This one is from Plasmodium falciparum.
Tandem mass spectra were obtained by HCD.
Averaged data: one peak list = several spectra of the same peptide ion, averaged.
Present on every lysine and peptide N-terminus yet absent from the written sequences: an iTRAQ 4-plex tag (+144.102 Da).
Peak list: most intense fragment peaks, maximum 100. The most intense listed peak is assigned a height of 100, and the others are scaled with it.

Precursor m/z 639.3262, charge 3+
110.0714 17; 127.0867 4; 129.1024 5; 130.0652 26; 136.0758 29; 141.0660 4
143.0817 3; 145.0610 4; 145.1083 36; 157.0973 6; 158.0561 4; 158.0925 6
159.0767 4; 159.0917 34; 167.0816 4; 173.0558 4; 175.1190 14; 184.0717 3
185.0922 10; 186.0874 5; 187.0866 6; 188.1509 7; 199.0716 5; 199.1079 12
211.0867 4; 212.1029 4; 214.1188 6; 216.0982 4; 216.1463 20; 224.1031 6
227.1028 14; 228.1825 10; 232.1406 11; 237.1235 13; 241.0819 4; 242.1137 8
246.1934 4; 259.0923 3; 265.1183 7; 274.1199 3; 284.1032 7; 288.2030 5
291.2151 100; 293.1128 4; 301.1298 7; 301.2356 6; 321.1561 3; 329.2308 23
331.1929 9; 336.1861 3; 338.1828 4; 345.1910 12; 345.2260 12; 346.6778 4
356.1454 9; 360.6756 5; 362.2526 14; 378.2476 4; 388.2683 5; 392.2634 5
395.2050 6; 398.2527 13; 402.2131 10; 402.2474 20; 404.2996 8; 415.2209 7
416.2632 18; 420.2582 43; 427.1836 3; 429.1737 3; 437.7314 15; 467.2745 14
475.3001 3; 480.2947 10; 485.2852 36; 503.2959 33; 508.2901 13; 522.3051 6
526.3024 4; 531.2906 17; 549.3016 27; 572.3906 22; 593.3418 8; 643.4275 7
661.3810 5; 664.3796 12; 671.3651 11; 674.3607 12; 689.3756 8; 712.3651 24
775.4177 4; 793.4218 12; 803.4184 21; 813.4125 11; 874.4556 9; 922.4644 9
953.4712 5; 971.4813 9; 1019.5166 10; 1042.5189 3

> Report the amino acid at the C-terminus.
That is lysine (K).

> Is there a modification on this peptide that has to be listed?
No, nothing to report.

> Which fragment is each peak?
- 136.0758: imm Y
- 141.0660: GT-H2O internal
- 143.0817: AA internal
- 145.1083: whole tag
- 158.0925: NA-CO internal
- 159.0767: GT internal
- 159.0917: imm W
- 186.0874: NA internal
- 188.1509: a1
- 216.1463: b1
- 237.1235: TY-CO internal
- 241.0819: EE-H2O internal
- 259.0923: EE internal
- 265.1183: TY internal
- 274.1199: SW internal
- 291.2151: y1
- 293.1128: YE internal
- 301.1298: WN internal
- 301.2356: a2
- 329.2308: b2
- 388.2683: a3
- 398.2527: b3-H2O
- 402.2474: y2-H2O
- 416.2632: b3
- 420.2582: y2
- 475.3001: a4
- 485.2852: b4-H2O
- 503.2959: b4
- 531.2906: y3-H2O
- 549.3016: y3
- 661.3810: a5
- 671.3651: b5-H2O
- 689.3756: b5
- 712.3651: y4
- 775.4177: a6
- 803.4184: b6
- 813.4125: y5
- 874.4556: b7
- 953.4712: y7-H2O
- 971.4813: y7
- 1042.5189: y8

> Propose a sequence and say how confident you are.
AISSWNAAGTTYEEK (0.99)